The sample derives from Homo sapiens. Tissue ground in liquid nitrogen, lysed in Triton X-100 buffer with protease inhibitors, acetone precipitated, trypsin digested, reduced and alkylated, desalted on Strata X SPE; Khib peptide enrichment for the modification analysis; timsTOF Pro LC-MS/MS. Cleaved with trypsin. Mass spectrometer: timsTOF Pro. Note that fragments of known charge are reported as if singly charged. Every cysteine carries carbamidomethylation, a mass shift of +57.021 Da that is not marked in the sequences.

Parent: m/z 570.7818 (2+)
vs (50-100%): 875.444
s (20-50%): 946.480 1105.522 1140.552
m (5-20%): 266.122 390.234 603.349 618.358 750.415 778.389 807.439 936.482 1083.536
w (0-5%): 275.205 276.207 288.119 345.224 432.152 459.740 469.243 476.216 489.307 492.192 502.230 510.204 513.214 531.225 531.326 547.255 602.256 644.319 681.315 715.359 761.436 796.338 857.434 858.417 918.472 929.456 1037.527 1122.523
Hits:
* GHAPCSSVLGR (prob. 99%)
Formula: C46H77N17O15S; Calculated monoisotopic mass: 1139.5506 Da; Bonds covered: 7 of 10
Fragment annotation: 266.122 b3; 345.224 y3; 531.225 internal-PCSSV; 531.326 y5; 618.358 y6; 778.389 y7; 796.338 b8; 857.434 y8-H2O; 858.417 y8-NH3; 875.444 y8; 929.456 y9-NH3; 946.480 y9; 1083.536 y10; 1140.552 precursor